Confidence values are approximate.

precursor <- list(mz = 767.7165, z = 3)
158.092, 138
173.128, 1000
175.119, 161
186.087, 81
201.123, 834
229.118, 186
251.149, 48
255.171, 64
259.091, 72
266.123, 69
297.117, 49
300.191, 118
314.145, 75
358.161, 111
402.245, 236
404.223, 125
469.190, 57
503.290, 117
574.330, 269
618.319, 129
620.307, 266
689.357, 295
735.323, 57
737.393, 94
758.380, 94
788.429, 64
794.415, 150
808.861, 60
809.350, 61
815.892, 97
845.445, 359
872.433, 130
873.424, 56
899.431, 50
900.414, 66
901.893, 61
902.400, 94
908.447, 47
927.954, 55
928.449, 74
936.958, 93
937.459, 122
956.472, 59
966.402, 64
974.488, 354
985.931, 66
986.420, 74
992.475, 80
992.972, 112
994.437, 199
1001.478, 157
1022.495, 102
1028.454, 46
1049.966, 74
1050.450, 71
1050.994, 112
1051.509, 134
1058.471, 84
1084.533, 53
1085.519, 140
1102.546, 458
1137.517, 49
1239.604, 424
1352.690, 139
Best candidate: SLVEELDYLHQEGVATDNLR
Confidence: 99%
Mods: none
Monoisotopic mass: 2300.1285 Da
Matched intensity: 71%
Bonds covered: 16 of 19
Protein match: Adenylosuccinate synthetase (purA, Q8DW14)
Protein positions: 78-97
Protein's organism: Streptococcus mutans
Peaks accounted for: 173.128 = a2, 201.123 = b2, 1102.546 = y10, 1239.604 = y11, 845.445 = y8, 974.488 = y9, 689.357 = y6, 620.307 = y11^2, 402.245 = y3, 229.118 = internal VE, 175.119 = y1, 1001.478 = y17^2, 1085.519 = y10-NH3, 1352.690 = y12, 158.092 = y1-NH3, 872.433 = y15^2, 618.319 = y5, 937.459 = y16^2 iso1, 300.191 = b3, 992.972 = y17-NH3^2, 358.161 = internal VEE, 815.892 = y14^2, 758.380 = y13^2, 936.958 = y16^2, 992.475 = y17-H2O^2, 928.449 = y16-NH3^2, 259.091 = internal EE, 266.123 = internal HQ, 788.429 = y7, 956.472 = y9-H2O, 927.954 = y16-H2O^2, 1084.533 = y10-H2O, 251.149 = internal LH

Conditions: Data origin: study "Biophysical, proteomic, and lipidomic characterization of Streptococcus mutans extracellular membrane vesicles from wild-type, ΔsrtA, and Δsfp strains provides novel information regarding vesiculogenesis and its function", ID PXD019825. The origin of the sample is Streptococcus mutans serotype C. Proteolysis was carried out with trypsin. Data were collected on Q Exactive HF.